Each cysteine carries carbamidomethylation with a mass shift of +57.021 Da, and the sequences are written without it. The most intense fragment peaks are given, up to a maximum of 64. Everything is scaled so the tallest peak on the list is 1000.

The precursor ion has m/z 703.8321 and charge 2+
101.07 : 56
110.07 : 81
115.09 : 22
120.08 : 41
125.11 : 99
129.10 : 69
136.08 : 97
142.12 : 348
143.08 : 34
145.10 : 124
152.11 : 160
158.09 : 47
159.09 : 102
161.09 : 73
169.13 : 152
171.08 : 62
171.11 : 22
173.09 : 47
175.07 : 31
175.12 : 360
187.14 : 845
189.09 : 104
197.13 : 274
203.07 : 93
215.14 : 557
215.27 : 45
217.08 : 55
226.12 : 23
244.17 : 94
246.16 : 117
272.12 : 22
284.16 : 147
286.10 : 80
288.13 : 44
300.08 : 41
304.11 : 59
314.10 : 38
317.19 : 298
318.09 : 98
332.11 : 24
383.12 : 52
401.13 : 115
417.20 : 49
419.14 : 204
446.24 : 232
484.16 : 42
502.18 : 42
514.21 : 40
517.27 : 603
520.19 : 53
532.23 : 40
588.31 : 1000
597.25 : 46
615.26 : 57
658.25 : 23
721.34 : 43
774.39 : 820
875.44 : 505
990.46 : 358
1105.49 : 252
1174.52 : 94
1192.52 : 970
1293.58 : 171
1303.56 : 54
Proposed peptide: LTSDDTWAAEAAR, probability 99%
Mods: none | Calculated monoisotopic mass: 1405.6474 Da | Precursor error: +1.6 ppm | Intensity explained: 82% | Cleavages seen: 12 of 12 | From protein: PPM-type phosphatase domain-containing protein (FRAAL6518, Q0RBP3) | Protein positions: 254-266 | Organism: Frankia alni
Identified fragments:
| m/z | ion |
|---|---|
| 115.09 | int(AA-CO) |
| 143.08 | int(AA) |
| 158.09 | y1-NH3 |
| 159.09 | W immonium |
| 161.09 | int(TS-CO) |
| 171.08 | int(TS-H2O) |
| 175.07 | int(SD-CO) |
| 175.12 | y1 |
| 187.14 | a2 |
| 189.09 | int(TS) |
| 197.13 | b2-H2O |
| 203.07 | int(SD) |
| 215.14 | b2 |
| 217.08 | int(DT) |
| 246.16 | y2 |
| 272.12 | int(AAE) |
| 284.16 | b3-H2O |
| 286.10 | int(TSD-H2O) |
| 288.13 | int(TW) |
| 300.08 | int(SDD-H2O) |
| 304.11 | int(TSD) |
| 314.10 | int(DDT-H2O) |
| 317.19 | y3 |
| 318.09 | int(SDD) |
| 332.11 | int(DDT) |
| 417.20 | b4 |
| 419.14 | int(TSDD) |
| 446.24 | y4 |
| 514.21 | b5-H2O |
| 517.27 | y5 |
| 532.23 | b5 |
| 588.31 | y6 |
| 615.26 | b6-H2O |
| 774.39 | y7 |
| 875.44 | y8 |
| 990.46 | y9 |
| 1105.49 | y10 |
| 1174.52 | y11-H2O |
| 1192.52 | y11 |
| 1293.58 | y12 |

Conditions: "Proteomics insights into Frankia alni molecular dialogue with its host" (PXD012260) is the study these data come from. The sample is from Frankia alni ACN14a. Sample conditions: strain: ACN14a. Enzymatic digestion was performed using trypsin. Mass spectrometer: Q Exactive.